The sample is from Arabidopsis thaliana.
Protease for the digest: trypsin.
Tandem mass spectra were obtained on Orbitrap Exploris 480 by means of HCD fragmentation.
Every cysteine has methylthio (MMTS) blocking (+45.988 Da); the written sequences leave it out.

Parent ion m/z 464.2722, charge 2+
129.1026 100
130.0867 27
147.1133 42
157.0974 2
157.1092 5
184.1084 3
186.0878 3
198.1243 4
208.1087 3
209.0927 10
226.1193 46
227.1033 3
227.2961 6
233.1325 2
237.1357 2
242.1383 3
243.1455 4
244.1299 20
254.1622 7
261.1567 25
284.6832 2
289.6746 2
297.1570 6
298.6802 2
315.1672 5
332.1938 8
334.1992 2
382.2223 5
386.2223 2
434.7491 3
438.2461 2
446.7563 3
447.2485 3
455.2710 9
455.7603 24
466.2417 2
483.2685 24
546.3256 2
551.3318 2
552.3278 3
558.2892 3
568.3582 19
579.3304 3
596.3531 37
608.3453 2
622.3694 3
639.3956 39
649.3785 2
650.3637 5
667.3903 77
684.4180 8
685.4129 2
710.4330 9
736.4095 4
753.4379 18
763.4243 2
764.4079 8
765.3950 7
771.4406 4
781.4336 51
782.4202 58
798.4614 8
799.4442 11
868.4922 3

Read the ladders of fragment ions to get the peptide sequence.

The precursor ion at m/z 464.2722 carries charge 2+, so its neutral mass is 926.530 Da.

The y series is read from the C-terminus and starts from water plus a proton (19.018):
y1 147.1133: +128.0955 = K
y2 261.1567: +114.0434 = N
y3 332.1938: +71.0371 = A
y5 546.3256: +214.1318 = a mass that would fit L/I + T
y7 771.4406: +225.1150 = a mass that would fit P + Q
Remaining mass between the last y ion and MH+: 156.10 = R

Beginning at a proton (1.007), read the b ions from the N-terminus:
b2 254.1622: +253.1549 = a mass that would fit P + R
b3 382.2223: +128.0601 = Q
b4 483.2685: +101.0462 = T
b5 596.3531: +113.0846 = L/I
b6 667.3903: +71.0372 = A
b7 781.4336: +114.0433 = N
(MH+ - H2O) less the final b ion: 128.09 = K

The complement of y 771.4406 lies 97.06 from b 254.1622: P

So the match is RPQTLANK, and its mass works out to 926.530 Da. The ladders do not distinguish L from I.

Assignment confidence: 99%
Peak identities:
mz,ion
129.1026,y1-18
130.0867,y1-17
147.1133,y1
186.0878,int(AN)
198.1243,int(PQ-28)
226.1193,int(PQ)
233.1325,b4-18(2+)
237.1357,b2-17
242.1383,b4(2+)
243.1455,y2-18
244.1299,y2-17
254.1622,b2
261.1567,y2
289.6746,b5-18(2+)
298.6802,b5(2+)
315.1672,y3-17
332.1938,y3
334.1992,b6(2+)
382.2223,b3
386.2223,y7(2+)
455.2710,precursor-18(2+)
455.7603,precursor-17(2+)
466.2417,b4-17
483.2685,b4
546.3256,y5
568.3582,a5
579.3304,b5-17
596.3531,b5
639.3956,a6
649.3785,b6-18
650.3637,b6-17
667.3903,b6
753.4379,a7
763.4243,b7-18
764.4079,b7-17
771.4406,y7
781.4336,b7